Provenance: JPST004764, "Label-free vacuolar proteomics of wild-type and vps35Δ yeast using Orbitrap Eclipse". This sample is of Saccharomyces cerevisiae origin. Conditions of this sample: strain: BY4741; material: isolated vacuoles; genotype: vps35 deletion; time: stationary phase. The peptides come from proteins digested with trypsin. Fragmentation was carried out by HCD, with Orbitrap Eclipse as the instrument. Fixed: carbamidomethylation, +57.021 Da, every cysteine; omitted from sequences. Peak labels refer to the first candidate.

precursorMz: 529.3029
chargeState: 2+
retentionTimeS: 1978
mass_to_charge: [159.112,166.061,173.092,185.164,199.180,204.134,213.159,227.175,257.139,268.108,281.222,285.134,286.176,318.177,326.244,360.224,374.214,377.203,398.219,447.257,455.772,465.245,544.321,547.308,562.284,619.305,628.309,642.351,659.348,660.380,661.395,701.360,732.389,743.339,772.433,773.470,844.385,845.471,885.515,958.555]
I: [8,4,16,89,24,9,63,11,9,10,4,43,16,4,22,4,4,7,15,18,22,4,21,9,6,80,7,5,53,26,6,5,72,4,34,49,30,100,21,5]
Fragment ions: 377.203 [y3+ +TEK], 547.308 [y5+ +GL], 773.470 [y7+ +II], 455.772 [y8++ +H], 285.134 [b2+ +FH], 398.219 [b3+ +I], 447.257 [y8-NH3++], 257.139 [a2+]
Ranked matches:
1) FHIIGLTEK (90%)
Elemental formula: C50H80N12O13 | Calculated mass: 1056.5968 Da | Matched intensity: 18% | Bond coverage: 5 of 8 | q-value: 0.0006 | Protein match: Serine/threonine-protein kinase VPS15 (VPS15, P22219) | Species: Saccharomyces cerevisiae | Precursor neutral mass: 1056.591 Da
Probable second peptide in the scan: VIILGDSGVGK, charge 2, m/z 529.32; its peaks: 204.134 [y2+], 213.159 [b2+], 326.244 [b3+], 360.224 [y4+], 562.284 [y6+], 619.305 [y7+], 732.389 [y8+], 845.471 [y9+], 958.555 [y10+]